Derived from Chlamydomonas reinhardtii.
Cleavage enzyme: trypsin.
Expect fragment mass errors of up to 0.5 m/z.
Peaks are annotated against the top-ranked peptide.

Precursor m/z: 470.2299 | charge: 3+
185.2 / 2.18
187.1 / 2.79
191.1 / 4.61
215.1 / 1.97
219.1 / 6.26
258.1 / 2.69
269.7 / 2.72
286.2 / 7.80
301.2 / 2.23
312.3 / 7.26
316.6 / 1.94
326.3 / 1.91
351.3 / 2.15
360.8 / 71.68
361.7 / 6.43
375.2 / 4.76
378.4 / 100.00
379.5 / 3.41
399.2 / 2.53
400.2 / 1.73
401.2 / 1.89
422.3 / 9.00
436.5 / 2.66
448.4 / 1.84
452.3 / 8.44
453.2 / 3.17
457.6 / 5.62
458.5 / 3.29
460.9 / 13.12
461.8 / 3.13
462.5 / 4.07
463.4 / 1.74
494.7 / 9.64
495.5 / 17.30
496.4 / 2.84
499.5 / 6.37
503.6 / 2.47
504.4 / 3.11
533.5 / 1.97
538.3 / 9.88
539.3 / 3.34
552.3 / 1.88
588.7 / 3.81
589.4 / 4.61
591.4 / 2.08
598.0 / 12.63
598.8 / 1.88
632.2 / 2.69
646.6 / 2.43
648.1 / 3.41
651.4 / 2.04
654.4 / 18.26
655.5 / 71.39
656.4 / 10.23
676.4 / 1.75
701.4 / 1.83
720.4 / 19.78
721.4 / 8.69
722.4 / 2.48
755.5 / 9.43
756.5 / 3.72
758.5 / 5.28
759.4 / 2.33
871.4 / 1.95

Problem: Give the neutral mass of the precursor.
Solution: By the relation M = (m/z − 1.00728) × 3, M is 1407.668 Da.

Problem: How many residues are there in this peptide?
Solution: The peptide is 12 residues long.

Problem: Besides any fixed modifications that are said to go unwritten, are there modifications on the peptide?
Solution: No, none.

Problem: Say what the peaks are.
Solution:
| m/z | ion |
|---|---|
| 375.2 | y3 +LDK |
| 758.5 | y6 +GYY |
| 598.0 | y10^2 |
| 655.5 | y11^2 +D |
| 651.4 | b6 |
| 187.1 | a2 |
| 538.3 | y4 or b5 |
| 759.4 | y6+i |

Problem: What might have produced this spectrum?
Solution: VDEHGLGYYLDK
Confidence: 99%
Other contenders: none

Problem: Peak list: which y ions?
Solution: y3, y6, y10 and y11.

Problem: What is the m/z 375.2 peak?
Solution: The peak at m/z 375.2 is y3: the last 3 residues (LDK), charge 1+.

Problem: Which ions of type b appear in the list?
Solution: b6.